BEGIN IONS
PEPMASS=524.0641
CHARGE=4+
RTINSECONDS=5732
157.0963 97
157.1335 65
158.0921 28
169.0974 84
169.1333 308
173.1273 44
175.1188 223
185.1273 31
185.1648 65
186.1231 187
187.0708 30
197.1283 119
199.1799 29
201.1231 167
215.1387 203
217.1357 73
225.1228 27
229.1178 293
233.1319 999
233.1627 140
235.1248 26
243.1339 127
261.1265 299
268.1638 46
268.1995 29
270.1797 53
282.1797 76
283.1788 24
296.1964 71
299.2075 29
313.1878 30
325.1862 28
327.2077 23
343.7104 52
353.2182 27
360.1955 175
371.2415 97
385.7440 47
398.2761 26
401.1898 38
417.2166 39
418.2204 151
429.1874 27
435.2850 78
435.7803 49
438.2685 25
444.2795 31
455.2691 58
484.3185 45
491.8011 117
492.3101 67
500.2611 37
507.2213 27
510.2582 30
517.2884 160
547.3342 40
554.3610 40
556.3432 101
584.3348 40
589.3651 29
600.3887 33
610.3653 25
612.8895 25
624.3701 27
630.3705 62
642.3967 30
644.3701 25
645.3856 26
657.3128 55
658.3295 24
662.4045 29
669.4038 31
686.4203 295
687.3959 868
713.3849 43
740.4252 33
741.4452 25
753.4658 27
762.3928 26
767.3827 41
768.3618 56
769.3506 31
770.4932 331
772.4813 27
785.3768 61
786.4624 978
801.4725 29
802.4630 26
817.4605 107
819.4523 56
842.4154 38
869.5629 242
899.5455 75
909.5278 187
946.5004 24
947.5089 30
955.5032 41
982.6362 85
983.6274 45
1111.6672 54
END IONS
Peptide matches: no reliable match

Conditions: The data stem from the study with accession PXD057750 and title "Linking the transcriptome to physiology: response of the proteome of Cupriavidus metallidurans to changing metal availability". The sample analysed here came from Cupriavidus metallidurans CH34. Sample details: medium: Tris-buffered mineral salt medium with sodium gluconate. Proteins were proteolysed with trypsin. Instrument = Orbitrap Exploris 480; fragmentation = HCD.